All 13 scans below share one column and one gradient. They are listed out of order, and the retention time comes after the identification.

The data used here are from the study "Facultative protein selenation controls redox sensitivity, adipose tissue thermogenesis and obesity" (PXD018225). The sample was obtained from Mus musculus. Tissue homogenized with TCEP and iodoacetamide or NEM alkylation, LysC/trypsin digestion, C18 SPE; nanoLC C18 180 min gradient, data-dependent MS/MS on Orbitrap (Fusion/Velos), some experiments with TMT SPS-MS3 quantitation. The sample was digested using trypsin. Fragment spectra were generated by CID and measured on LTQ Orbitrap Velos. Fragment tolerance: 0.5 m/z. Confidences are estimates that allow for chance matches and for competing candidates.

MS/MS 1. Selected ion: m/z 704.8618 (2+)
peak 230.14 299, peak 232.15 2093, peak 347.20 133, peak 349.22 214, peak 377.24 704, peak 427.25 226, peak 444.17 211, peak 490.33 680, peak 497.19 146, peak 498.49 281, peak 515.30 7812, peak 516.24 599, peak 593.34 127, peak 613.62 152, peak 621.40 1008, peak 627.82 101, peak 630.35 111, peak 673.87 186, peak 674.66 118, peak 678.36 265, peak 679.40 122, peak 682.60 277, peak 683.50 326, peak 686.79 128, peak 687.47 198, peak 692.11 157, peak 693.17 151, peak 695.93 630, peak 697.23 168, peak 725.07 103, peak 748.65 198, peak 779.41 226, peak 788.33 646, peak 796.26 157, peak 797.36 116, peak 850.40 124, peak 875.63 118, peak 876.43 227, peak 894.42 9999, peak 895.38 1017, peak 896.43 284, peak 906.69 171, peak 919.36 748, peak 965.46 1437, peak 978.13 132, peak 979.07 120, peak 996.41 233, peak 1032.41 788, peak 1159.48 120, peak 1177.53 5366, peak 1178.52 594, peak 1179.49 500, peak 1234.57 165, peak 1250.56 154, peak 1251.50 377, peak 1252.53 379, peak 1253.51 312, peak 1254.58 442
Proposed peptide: [+229.1629]-FLMGTDAPDGR (99%)
Ion assignments:
y(2)	232.15
y(3)	347.20
y(4)	444.17
y(5)	515.30
y(8)	788.33
y(9)	919.36
y(10)	1032.41
b(1)	377.24
b(2)	490.33
b(3)	621.40
b(4)	678.36
b(5)	779.41
b(6)	894.42
b(7)	965.46
b(9)	1177.53
b(10)	1234.57
y(4)-NH3	427.25
b(6)-H2O	876.43
a(1)	349.22
precursor-H2O++	695.93
y(5) isotope	516.24
b(4) isotope	679.40
b(6) isotope	895.38
b(9) isotope	1178.52
Elution time: 36.4 minutes

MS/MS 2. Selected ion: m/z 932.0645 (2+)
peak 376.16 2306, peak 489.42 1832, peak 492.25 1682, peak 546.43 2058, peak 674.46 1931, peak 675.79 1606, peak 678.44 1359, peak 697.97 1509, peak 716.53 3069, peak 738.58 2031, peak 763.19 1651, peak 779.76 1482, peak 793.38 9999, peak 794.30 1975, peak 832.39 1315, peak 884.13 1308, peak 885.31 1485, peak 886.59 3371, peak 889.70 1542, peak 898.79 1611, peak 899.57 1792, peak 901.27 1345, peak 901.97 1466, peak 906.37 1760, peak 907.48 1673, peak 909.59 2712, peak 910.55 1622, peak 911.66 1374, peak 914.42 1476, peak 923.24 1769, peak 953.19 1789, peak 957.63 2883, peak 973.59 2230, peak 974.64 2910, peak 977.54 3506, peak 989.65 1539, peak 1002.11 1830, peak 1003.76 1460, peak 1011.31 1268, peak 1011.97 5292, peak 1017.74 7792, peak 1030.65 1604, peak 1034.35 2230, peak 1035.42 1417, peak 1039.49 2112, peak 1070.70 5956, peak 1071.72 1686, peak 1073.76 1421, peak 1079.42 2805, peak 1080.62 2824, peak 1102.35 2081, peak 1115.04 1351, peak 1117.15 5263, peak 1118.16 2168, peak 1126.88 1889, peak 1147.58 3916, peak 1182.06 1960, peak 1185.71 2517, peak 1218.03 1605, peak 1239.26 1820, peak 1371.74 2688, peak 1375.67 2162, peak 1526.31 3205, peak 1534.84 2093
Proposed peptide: [+229.1629]-VYWDLAGLNLIK[+229.1629] (99%)
Ion assignments:
y(1)	376.16
y(2)	489.42
y(4)	716.53
y(6)	886.59
y(7)	957.63
y(8)	1070.70
y(9)	1185.71
y(10)	1371.74
y(11)	1534.84
b(2)	492.25
b(3)	678.44
b(4)	793.38
b(5)	906.37
b(6)	977.54
b(8)	1147.58
precursor-H2O++	923.24
b(4) isotope	794.30
y(8) isotope	1071.72
Elution time: 127.8 minutes

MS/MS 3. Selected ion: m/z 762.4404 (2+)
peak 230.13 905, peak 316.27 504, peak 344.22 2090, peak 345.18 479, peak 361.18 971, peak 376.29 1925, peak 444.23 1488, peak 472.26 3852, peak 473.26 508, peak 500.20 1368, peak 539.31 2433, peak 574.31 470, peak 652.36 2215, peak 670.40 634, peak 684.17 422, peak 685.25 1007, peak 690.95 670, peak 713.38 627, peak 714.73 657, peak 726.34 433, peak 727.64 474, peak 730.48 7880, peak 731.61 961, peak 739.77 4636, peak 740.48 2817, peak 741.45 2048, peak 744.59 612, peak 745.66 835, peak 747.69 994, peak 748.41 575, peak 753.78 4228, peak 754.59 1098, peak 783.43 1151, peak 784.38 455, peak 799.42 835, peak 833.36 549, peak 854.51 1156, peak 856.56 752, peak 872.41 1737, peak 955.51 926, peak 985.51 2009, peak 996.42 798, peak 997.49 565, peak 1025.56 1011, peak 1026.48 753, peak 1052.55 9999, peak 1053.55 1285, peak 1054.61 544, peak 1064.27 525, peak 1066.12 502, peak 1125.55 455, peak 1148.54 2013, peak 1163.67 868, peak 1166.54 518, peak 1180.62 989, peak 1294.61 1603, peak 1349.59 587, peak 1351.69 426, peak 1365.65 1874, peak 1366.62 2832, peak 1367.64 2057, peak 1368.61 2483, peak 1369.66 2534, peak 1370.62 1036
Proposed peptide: [+229.1629]-NQPTAMLYK[+229.1629] (99%)
Ion assignments:
y(1)	376.29
y(2)	539.31
y(3)	652.36
y(4)	783.43
y(5)	854.51
y(6)	955.51
y(7)	1052.55
y(8)	1180.62
b(1)	344.22
b(2)	472.26
b(4)	670.40
b(6)	872.41
b(7)	985.51
b(8)	1148.54
y(8)-NH3	1163.67
a(1)	316.27
a(2)	444.23
a(5)	713.38
precursor-H2O++	753.78
b(2) isotope	473.26
y(4) isotope	784.38
y(7) isotope	1053.55
Elution time: 31.4 minutes

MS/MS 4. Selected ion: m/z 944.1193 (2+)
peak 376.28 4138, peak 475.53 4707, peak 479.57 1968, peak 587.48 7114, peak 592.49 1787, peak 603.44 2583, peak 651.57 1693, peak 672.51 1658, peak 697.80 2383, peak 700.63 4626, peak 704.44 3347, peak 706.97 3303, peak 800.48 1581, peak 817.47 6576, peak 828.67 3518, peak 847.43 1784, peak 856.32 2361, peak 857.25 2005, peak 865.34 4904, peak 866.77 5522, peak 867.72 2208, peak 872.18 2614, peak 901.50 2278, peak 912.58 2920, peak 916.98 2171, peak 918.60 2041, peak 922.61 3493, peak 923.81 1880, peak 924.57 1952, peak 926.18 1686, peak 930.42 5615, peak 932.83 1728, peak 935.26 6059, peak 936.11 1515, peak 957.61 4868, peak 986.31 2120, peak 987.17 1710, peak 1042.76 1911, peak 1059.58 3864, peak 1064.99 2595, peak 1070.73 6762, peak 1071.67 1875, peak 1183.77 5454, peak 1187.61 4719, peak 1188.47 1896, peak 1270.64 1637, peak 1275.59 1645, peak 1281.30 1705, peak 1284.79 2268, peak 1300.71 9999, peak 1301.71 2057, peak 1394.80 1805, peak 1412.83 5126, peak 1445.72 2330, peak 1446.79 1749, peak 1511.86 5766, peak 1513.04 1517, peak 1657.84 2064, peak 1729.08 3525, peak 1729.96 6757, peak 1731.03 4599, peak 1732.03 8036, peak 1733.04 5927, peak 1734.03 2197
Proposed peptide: [+229.1629]-K[+229.1629]IQEILTQVK[+229.1629] (99%)
Ion assignments:
y(1)	376.28
y(2)	475.53
y(3)	603.44
y(4)	704.44
y(5)	817.47
y(6)	930.42
y(7)	1059.58
y(8)	1187.61
y(9)	1300.71
b(1)	587.48
b(2)	700.63
b(3)	828.67
b(4)	957.61
b(5)	1070.73
b(6)	1183.77
b(6)++	592.49
b(7)	1284.79
b(8)	1412.83
b(8)++	706.97
b(9)	1511.86
y(6)-H2O	912.58
b(8)-H2O	1394.80
a(2)	672.51
a(3) or y(5)-NH3	800.48
a(5) or y(7)-NH3	1042.76
precursor-H2O++	935.26
b(5) isotope	1071.67
y(8) isotope	1188.47
y(9) isotope	1301.71
b(9) isotope	1513.04
Elution time: 55.4 minutes

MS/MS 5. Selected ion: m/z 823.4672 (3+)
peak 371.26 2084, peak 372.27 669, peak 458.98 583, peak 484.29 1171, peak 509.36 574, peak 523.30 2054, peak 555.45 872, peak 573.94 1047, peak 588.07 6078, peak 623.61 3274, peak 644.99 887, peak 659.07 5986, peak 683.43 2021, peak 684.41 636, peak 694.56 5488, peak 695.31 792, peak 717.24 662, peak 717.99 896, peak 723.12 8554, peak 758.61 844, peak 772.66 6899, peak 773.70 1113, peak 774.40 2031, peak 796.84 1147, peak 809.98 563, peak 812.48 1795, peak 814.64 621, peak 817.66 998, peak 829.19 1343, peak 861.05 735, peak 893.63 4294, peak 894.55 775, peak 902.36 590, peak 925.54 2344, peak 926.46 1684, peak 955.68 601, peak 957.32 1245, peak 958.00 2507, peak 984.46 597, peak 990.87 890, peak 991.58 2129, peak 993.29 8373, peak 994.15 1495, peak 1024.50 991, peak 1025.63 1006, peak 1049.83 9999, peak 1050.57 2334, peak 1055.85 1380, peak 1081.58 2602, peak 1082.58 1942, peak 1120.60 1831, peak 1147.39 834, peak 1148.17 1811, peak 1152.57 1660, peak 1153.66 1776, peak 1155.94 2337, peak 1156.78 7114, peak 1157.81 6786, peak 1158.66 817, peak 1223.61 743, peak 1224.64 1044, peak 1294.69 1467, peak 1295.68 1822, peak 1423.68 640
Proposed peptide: [+229.1629]-EEAK[+229.1629]EEAAAGVLEQAIPVR (99%)
Ion assignments:
y(3)	371.26
y(4)	484.29
y(5)	555.45
y(6)	683.43
y(7)	812.48
y(8)	925.54
y(9)	1024.50
y(10)	1081.58
y(11)	1152.57
y(12)	1223.61
y(13)	1294.69
y(14)	1423.68
y(16)++	955.68
y(17)++	990.87
y(18)++	1055.85
b(4)++	458.98
b(5)++	523.30
b(6)++	588.07
b(7)++	623.61
b(8)++	659.07
b(9)++	694.56
b(10)++	723.12
b(11)++	772.66
b(12)++	829.19
b(13)++	893.63
b(14)++	958.00
b(15)++	993.29
b(16)++	1049.83
precursor-H2O+++	817.66
y(3) isotope	372.27
y(6) isotope	684.41
y(8) isotope	926.46
y(10) isotope	1082.58
Elution time: 66.6 minutes

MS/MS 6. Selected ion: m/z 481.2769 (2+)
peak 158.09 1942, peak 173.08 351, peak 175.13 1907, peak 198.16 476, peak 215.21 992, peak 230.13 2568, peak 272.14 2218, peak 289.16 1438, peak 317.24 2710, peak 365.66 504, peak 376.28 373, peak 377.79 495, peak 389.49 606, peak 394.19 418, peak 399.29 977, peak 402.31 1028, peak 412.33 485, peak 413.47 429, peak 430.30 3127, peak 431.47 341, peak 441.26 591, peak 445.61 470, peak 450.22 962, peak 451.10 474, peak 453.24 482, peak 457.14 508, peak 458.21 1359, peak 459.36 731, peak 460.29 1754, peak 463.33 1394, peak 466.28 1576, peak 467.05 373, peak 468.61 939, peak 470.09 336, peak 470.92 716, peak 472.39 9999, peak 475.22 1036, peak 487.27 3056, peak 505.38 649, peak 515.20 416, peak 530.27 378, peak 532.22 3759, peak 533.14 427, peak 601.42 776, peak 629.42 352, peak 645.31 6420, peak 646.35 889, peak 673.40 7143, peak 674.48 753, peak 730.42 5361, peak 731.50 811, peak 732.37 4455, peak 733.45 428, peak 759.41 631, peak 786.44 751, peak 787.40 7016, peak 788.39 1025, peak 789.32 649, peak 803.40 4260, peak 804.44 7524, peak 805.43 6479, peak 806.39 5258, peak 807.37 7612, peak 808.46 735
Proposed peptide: [+229.1629]-SLGWGGR (99%)
Ion assignments:
y(1)	175.13
y(4)	475.22
y(5)	532.22
y(6)	645.31
b(1)	317.24
b(2)	430.30
b(3)	487.27
b(4)	673.40
b(5)	730.42
b(6)	787.40
y(1)-NH3	158.09
y(2)-NH3	215.21
y(3)-NH3	272.14
y(4)-NH3	458.21
y(5)-NH3	515.20
b(2)-H2O	412.33
a(2)	402.31
a(6)	759.41
y(3) or a(1)	289.16
precursor-H2O++	472.39
b(2) isotope	431.47
y(5) isotope	533.14
y(6) isotope	646.35
b(4) isotope	674.48
b(5) isotope	731.50
b(6) isotope	788.39
Elution time: 22.8 minutes

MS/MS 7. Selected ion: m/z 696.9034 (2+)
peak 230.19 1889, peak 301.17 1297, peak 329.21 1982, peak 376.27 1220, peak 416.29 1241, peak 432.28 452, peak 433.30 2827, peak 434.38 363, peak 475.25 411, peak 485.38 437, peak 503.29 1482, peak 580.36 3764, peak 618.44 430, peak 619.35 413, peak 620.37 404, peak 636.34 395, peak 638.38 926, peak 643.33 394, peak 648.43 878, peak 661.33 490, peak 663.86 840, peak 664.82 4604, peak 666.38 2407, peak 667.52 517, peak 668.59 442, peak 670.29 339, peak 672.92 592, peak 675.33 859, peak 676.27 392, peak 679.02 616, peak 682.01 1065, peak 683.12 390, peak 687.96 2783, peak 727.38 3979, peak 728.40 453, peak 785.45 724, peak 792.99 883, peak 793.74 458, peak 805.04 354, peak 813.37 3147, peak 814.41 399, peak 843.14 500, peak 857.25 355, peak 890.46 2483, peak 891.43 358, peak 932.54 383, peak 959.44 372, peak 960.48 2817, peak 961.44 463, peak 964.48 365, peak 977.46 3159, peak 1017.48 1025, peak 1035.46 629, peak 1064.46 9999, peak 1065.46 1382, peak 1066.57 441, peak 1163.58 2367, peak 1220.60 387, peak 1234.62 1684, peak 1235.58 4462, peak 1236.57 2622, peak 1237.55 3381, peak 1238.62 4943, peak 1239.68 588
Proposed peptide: [+229.1629]-VSSYFFGK[+229.1629] (99%)
Ion assignments:
y(1)	376.27
y(2)	433.30
y(3)	580.36
y(4)	727.38
y(5)	890.46
y(6)	977.46
y(7)	1064.46
b(1)	329.21
b(2)	416.29
b(3)	503.29
b(4)	666.38
b(5)	813.37
b(6)	960.48
b(7)	1017.48
y(6)-H2O	959.44
b(3)-H2O	485.38
b(4)-H2O	648.43
a(1)	301.17
a(3)	475.25
a(4)	638.38
a(5)	785.45
a(6)	932.54
precursor-H2O++	687.96
y(2) isotope	434.38
b(4) isotope	667.52
y(4) isotope	728.40
b(5) isotope	814.41
y(5) isotope	891.43
b(6) isotope	961.44
y(7) isotope	1065.46
Elution time: 55.2 minutes

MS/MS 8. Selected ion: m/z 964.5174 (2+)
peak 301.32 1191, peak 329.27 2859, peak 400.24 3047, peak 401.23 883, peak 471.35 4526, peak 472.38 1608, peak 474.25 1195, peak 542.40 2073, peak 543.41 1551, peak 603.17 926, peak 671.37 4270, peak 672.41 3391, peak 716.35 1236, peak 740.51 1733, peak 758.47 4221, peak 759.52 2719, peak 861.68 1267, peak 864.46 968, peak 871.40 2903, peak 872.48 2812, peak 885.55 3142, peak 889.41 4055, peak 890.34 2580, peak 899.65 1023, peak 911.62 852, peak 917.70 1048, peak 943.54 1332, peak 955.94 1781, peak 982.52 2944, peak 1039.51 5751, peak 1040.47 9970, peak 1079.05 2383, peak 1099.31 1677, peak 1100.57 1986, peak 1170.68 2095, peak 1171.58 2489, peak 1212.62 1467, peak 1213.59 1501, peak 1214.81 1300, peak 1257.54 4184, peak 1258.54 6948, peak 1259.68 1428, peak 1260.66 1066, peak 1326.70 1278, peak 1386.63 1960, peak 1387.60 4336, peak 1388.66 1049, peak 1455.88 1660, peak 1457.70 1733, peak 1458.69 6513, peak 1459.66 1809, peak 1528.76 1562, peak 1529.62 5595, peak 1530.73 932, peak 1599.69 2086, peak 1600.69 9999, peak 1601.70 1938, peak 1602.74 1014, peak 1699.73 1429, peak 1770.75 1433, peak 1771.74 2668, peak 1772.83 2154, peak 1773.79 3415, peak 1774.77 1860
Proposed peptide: [+229.1629]-VAAAESMPLLLEC[+125.0477]AR (99%)
Ion assignments:
y(3)	474.25
y(4)	603.17
y(5)	716.35
y(8)	1039.51
y(9)	1170.68
y(10)	1257.54
y(11)	1386.63
y(12)	1457.70
y(13)	1528.76
y(14)	1599.69
b(1)	329.27
b(2)	400.24
b(3)	471.35
b(4)	542.40
b(5)	671.37
b(6)	758.47
b(7)	889.41
b(10)	1212.62
b(6)-H2O	740.51
b(7)-H2O	871.40
a(1)	301.32
b(2) isotope	401.23
b(3) isotope	472.38
b(7) isotope	890.34
Elution time: 100.4 minutes

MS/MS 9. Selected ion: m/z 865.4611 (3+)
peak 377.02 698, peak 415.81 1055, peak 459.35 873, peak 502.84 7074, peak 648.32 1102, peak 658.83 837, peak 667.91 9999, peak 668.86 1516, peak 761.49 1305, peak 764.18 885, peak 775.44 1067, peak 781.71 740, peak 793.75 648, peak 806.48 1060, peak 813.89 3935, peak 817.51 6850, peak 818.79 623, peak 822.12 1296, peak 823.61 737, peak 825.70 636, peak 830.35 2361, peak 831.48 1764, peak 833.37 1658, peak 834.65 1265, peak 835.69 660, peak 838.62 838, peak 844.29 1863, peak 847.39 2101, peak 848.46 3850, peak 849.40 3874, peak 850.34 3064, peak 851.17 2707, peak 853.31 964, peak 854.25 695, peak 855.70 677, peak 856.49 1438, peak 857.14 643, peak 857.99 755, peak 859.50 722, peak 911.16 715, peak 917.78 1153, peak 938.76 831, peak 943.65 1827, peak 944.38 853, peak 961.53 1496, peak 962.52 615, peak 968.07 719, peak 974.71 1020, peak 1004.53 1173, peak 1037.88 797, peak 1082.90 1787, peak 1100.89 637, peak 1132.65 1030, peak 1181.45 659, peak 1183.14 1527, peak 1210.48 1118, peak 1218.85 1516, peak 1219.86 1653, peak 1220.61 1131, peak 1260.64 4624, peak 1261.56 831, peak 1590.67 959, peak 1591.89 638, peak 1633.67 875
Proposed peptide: [+229.1629]-TVMSLSLPSDGTGDSSPGSGK[+229.1629]R (99%)
Ion assignments:
y(6)++	415.81
y(7)++	459.35
y(8)	1004.53
y(8)++	502.84
y(12)++	667.91
y(15)	1633.67
y(15)++	817.51
y(17)++	917.78
y(20)++	1082.90
y(21)++	1132.65
b(4)	648.32
b(5)	761.49
b(6)	848.46
b(7)	961.53
b(10)	1260.64
b(14)	1590.67
b(21)++	1210.48
precursor-H2O+++	859.50
b(7) isotope	962.52
b(10) isotope	1261.56
Elution time: 43.6 minutes

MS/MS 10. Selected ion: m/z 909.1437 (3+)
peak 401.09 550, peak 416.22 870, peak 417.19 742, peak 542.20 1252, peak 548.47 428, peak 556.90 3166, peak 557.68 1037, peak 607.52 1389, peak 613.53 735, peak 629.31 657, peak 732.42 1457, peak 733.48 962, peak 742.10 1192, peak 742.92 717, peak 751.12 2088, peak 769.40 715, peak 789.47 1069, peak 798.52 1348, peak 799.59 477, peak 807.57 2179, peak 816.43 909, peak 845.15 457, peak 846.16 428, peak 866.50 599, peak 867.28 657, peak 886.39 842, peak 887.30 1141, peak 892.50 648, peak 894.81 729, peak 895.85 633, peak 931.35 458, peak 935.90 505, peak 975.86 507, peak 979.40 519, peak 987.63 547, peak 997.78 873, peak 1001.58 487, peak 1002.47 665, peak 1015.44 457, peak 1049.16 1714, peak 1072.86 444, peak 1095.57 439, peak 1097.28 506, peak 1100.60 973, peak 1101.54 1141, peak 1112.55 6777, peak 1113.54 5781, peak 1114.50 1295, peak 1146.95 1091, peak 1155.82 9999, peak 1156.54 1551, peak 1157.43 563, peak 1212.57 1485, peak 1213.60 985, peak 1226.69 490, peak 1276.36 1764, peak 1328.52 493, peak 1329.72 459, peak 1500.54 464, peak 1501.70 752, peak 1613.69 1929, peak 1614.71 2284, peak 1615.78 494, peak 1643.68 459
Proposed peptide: [+42.0106]-SMNK[+229.1629]GPTLLDGDLPEQENVLQR (99%)
Ion assignments:
y(3)	416.22
y(5)	629.31
y(8)	1015.44
y(9)	1112.55
y(9)++	556.90
y(10)++	613.53
y(18)++	997.78
b(4)	732.42
b(5)	789.47
b(7)	987.63
b(8)	1100.60
b(9)++	607.52
b(12)++	751.12
b(13)	1613.69
b(13)++	807.57
b(17)++	1049.16
b(19)++	1155.82
b(20)++	1212.57
b(21)++	1276.36
y(9)-NH3	1095.57
b(12)-H2O++	742.10
b(13)-H2O++	798.52
y(7) or b(6)	886.39
y(9) isotope	1113.54
b(13) isotope	1614.71
Elution time: 79.2 minutes

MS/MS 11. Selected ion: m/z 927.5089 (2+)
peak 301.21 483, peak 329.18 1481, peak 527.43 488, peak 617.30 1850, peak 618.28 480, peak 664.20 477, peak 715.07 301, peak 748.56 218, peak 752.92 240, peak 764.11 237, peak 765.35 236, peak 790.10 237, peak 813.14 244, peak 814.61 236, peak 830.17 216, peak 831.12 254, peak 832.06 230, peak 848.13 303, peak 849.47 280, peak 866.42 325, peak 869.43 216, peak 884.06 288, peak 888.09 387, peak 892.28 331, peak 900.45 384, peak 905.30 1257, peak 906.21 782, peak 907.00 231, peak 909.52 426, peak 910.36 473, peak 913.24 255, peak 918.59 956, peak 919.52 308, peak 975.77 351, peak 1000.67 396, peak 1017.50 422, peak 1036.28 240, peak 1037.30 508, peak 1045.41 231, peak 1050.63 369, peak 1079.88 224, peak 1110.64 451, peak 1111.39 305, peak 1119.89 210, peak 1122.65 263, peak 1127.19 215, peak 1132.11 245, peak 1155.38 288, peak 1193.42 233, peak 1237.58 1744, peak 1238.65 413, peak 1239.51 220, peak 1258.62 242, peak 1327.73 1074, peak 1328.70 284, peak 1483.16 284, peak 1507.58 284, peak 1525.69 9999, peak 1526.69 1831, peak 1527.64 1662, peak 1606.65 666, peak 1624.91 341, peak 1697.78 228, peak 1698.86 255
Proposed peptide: [+229.1629]-VPTPNVSVVDLTC[+125.0477]R (99%)
Ion assignments:
y(4)	617.30
y(8)	1017.50
y(11)	1327.73
y(13)	1525.69
b(1)	329.18
b(3)	527.43
b(9)	1122.65
b(10)	1237.58
a(1)	301.21
precursor-H2O++	918.59
y(4) isotope	618.28
b(10) isotope	1238.65
y(11) isotope	1328.70
y(13) isotope	1526.69
Elution time: 85.2 minutes

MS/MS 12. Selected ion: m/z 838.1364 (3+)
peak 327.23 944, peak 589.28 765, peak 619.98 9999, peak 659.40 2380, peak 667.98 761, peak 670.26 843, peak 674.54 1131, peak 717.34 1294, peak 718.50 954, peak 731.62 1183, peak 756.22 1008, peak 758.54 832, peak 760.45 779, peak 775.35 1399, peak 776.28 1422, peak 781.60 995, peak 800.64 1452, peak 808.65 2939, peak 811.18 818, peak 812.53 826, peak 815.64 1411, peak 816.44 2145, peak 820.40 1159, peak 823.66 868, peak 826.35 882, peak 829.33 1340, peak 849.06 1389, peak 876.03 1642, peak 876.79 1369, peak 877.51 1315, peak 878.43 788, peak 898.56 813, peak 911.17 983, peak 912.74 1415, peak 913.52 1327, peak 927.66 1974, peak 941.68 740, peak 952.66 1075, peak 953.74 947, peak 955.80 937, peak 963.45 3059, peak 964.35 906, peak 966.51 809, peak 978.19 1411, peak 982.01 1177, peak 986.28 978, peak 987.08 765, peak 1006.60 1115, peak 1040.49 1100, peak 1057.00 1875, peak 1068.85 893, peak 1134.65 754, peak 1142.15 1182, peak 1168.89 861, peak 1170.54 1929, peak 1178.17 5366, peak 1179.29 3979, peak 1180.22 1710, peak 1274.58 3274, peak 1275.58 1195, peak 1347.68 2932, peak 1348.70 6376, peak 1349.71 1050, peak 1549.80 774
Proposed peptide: [+229.1629]-GLGMEVFPVDFIYRPWK[+229.1629] (99%)
Ion assignments:
y(3)	659.40
y(7)++	619.98
y(10)	1549.80
y(10)++	775.35
y(11)++	849.06
y(12)++	898.56
y(15)++	1057.00
b(5)	717.34
b(6)	816.44
b(7)	963.45
b(10)	1274.58
b(14)++	927.66
b(7) isotope	964.35
b(10) isotope	1275.58
Elution time: 138.7 minutes

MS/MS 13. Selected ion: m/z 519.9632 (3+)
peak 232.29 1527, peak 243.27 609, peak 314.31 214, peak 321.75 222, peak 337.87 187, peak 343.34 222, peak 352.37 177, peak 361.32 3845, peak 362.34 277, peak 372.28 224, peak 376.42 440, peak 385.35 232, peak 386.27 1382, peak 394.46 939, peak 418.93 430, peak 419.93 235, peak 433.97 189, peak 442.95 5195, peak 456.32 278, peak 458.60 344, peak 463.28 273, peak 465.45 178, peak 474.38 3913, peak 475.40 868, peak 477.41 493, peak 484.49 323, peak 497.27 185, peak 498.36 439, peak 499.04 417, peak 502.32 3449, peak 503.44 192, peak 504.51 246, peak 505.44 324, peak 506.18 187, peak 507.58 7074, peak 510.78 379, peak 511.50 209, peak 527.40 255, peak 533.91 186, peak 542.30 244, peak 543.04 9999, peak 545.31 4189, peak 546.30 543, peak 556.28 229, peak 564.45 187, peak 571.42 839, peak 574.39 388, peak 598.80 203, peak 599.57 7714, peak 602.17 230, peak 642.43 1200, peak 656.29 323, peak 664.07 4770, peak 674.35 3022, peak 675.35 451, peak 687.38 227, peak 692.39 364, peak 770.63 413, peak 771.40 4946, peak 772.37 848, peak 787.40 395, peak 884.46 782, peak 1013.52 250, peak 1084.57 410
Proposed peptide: [+229.1629]-EVLAELEALEGR (99%)
Ion assignments:
y(2)	232.29
y(3)	361.32
y(4)	474.38
y(5)	545.31
y(6)	674.35
y(7)	787.40
y(7)++	394.46
b(3)	571.42
b(4)	642.43
b(5)	771.40
b(6)	884.46
b(6)++	442.95
b(7)	1013.52
b(7)++	507.58
b(8)	1084.57
b(8)++	543.04
b(9)++	599.57
b(10)++	664.07
b(11)++	692.39
y(4)-H2O	456.32
y(5)-H2O	527.40
y(3) isotope	362.34
y(4) isotope	475.40
y(5) isotope	546.30
y(6) isotope	675.35
b(5) isotope	772.37
Elution time: 93.0 minutes